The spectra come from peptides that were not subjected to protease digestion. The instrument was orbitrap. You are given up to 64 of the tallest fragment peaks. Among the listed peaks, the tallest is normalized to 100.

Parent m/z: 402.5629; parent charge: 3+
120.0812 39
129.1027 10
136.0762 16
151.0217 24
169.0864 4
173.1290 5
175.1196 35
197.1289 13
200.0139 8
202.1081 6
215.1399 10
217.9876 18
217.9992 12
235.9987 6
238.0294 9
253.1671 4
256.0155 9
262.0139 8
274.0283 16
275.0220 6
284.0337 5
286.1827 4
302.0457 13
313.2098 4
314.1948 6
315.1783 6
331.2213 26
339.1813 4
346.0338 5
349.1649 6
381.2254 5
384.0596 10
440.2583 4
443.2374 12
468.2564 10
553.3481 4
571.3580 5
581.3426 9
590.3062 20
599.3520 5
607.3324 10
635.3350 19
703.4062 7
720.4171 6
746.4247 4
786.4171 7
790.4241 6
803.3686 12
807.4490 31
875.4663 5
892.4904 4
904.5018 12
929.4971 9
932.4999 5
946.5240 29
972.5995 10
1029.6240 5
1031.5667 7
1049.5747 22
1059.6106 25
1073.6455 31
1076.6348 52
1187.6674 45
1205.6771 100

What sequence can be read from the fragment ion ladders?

The uncharged mass of the precursor at m/z 402.5629 (3+) is 1204.667 Da.

y series | from C-terminus | start H2O + H+ (19.018):
y1 175.1196: +156.1018 = R
y2 331.2213: +156.1017 = R
y4 607.3324: +276.1111 = possibly E + F (order not shown)
y5 720.4171: +113.0847 = L/I
y6 807.4490: +87.0319 = S
y8 1076.6348: +269.1858 = possibly L/I + R (order not shown)
From the last y ion to the whole peptide (MH+): 129.04 = E

Reading the b ions from the N-terminus, with a proton (1.007) as the start:
b ion 599.3520: +598.3447 = residues not identified by this step
b ion 746.4247: +147.0727 = F
b ion 875.4663: +129.0416 = E
b ion 1031.5667: +156.1004 = R
Interval from the last b ion to the full peptide (MH+ less H2O): 156.10 = R

That gives E[gap 269.1858]SLFERR; these steps do not settle the rest. Leu and Ile weigh the same, so both are written L.

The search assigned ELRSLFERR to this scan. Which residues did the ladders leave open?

269.1858 Da is LR, whose residues add up to 269.185.
Its calculated mass is 1204.668 Da, and the precursor gives 1204.667.

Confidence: very strong, 99%
Ion assignments: prec at 1205.6771, y8 at 1076.6348, imm. F at 120.0812, y1 at 175.1196, y6 at 807.4490, y7-NH3 at 946.5240, y2 at 331.2213, y8-NH3 at 1059.6106, y4-NH3 at 590.3062, y3-NH3 at 443.2374, b4-H2O at 468.2564, a2 at 215.1399, y4 at 607.3324, b5-H2O at 581.3426, b8 at 1031.5667, y5 at 720.4171, y2-NH3 at 314.1948, y6-NH3 at 790.4241, a5 at 571.3580, b3-H2O at 381.2254, b5 at 599.3520, b7 at 875.4663, y2-H2O at 313.2098, b6 at 746.4247